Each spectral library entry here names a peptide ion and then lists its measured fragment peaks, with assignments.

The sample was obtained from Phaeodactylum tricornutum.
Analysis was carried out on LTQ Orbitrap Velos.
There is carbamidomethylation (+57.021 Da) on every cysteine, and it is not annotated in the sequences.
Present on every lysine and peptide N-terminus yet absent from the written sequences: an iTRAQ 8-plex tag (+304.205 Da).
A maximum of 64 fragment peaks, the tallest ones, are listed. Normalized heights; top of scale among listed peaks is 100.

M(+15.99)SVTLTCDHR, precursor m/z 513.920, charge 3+
mass_to_charge:110.071 | ab:10 | ion:imm H
mass_to_charge:111.044 | ab:8
mass_to_charge:112.050 | ab:15
mass_to_charge:136.061 | ab:12
mass_to_charge:153.109 | ab:10
mass_to_charge:156.592 | ab:6 | ion:y2++
mass_to_charge:159.105 | ab:16
mass_to_charge:160.087 | ab:19
mass_to_charge:161.110 | ab:15
mass_to_charge:162.094 | ab:36
mass_to_charge:175.118 | ab:13 | ion:y1+
mass_to_charge:187.144 | ab:10 | ion:internal-TL-CO
mass_to_charge:215.138 | ab:8 | ion:internal-TL
mass_to_charge:226.626 | ab:11
mass_to_charge:261.137 | ab:13
mass_to_charge:270.141 | ab:22
mass_to_charge:294.125 | ab:6
mass_to_charge:296.673 | ab:25
mass_to_charge:305.209 | ab:8 | ion:tag ion
mass_to_charge:305.678 | ab:14
mass_to_charge:310.670 | ab:19
mass_to_charge:312.177 | ab:32 | ion:y2+
mass_to_charge:344.644 | ab:25 | ion:y5++
mass_to_charge:361.193 | ab:25
mass_to_charge:361.667 | ab:6
mass_to_charge:370.198 | ab:43
mass_to_charge:401.184 | ab:15 | ion:y6++
mass_to_charge:411.249 | ab:20
mass_to_charge:417.740 | ab:6
mass_to_charge:427.204 | ab:8 | ion:y3+
mass_to_charge:451.240 | ab:7
mass_to_charge:451.315 | ab:12
mass_to_charge:451.709 | ab:22 | ion:y7++
mass_to_charge:452.247 | ab:29 | ion:b1+
mass_to_charge:464.774 | ab:12
mass_to_charge:480.224 | ab:23
mass_to_charge:480.950 | ab:8
mass_to_charge:486.583 | ab:14
mass_to_charge:488.296 | ab:7
mass_to_charge:488.540 | ab:12
mass_to_charge:489.241 | ab:6
mass_to_charge:489.511 | ab:16
mass_to_charge:492.588 | ab:44 | ion:p-CH4SO+++
mass_to_charge:507.915 | ab:18 | ion:p-H2O+++
mass_to_charge:509.017 | ab:6
mass_to_charge:520.261 | ab:6
mass_to_charge:521.263 | ab:21 | ion:b2-H2O+
mass_to_charge:523.778 | ab:6
mass_to_charge:539.274 | ab:49 | ion:b2+
mass_to_charge:547.304 | ab:8
mass_to_charge:555.275 | ab:10
mass_to_charge:565.817 | ab:9
mass_to_charge:587.233 | ab:31 | ion:y4+
mass_to_charge:588.244 | ab:8 | ion:y4+ iso1
mass_to_charge:637.993 | ab:6
mass_to_charge:638.347 | ab:18 | ion:b3+
mass_to_charge:688.282 | ab:83 | ion:y5+
mass_to_charge:721.378 | ab:16 | ion:b4-H2O+
mass_to_charge:739.389 | ab:27 | ion:b4+
mass_to_charge:801.365 | ab:41 | ion:y6+
mass_to_charge:852.481 | ab:7 | ion:b5+
mass_to_charge:902.413 | ab:100 | ion:y7+
mass_to_charge:1006.760 | ab:5
mass_to_charge:1088.528 | ab:7
Confidence in the match: 99%